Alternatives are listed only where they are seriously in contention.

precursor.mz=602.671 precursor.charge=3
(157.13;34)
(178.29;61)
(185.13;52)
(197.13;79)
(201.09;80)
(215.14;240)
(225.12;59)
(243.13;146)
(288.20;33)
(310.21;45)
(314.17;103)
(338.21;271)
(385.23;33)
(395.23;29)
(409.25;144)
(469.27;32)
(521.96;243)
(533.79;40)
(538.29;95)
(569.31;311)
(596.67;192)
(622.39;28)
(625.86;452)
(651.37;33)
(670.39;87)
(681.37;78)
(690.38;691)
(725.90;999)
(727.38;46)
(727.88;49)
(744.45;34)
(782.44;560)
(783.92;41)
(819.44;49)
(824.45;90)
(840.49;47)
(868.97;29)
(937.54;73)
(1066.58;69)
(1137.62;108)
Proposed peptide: ELLAEIAELSDKVTFK, 0.99
Formula: C82H136N18O27
Calculated monoisotopic mass: 1804.9822 Da
Cleavages seen: 10 of 15
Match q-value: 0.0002
Peak assignments:
ion	m/z
y3+	395.23
y5+	622.39
y7+	824.45
y8+	937.54
y8++	469.27
y9+	1066.58
y9++	533.79
y10+	1137.62
y10++	569.31
y11++	625.86
y12++	690.38
y13++	725.90
y14++	782.44
y14+++	521.96
b2+	243.13
y12-H2O++	681.37
b2-H2O+	225.12
b3-H2O+	338.21
b4-H2O+	409.25
b5-H2O+	538.29
b6-H2O+	651.37
a2+	215.14
precursor-H2O+++	596.67
internal-LA-CO	157.13
internal-LA	185.13
internal-AE	201.09
internal-LAE	314.17

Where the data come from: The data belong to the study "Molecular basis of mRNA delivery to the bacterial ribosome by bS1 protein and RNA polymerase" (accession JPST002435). Species sampled: Escherichia coli. The digestion used trypsin. For these measurements the instrument was Orbitrap Fusion Lumos and fragmentation was done by HCD.